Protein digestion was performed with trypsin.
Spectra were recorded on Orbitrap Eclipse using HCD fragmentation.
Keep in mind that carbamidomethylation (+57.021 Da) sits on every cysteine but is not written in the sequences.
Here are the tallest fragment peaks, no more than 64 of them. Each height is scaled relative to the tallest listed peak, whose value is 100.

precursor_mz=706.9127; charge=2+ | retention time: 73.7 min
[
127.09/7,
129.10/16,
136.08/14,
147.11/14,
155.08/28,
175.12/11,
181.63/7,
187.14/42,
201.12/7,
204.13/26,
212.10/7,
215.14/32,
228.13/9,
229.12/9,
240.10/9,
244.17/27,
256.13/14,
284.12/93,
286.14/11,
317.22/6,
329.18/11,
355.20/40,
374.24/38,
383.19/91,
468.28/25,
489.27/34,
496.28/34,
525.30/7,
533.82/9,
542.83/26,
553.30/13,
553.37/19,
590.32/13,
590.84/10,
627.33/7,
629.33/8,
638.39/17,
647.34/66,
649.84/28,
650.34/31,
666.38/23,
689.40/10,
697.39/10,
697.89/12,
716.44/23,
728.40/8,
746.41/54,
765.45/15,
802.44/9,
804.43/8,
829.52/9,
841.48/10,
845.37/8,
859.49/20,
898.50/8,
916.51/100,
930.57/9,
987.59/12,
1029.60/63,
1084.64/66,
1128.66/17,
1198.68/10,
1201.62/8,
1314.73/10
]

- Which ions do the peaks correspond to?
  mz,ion
147.11,y1
244.17,y2
553.37,y5
716.44,y6
829.52,y7
930.57,y8
987.59,y9
1084.64,y10
542.83,y10 2+
1198.68,y11
215.14,b2
329.18,b3
697.39,b7
129.10,y1-H2O
533.82,y10-H2O 2+
590.84,y11-H2O 2+
187.14,a2
256.13,internal PGT
629.33,internal PGTIYP
136.08,imm. Y

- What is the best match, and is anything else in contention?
  TLNPGTIYPVLPK (confidence 99%)

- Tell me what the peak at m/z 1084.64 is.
  That's y10 at m/z 1084.64, in other words the last 10 residues (PGTIYPVLPK), charge 1+.

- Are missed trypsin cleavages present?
  None present.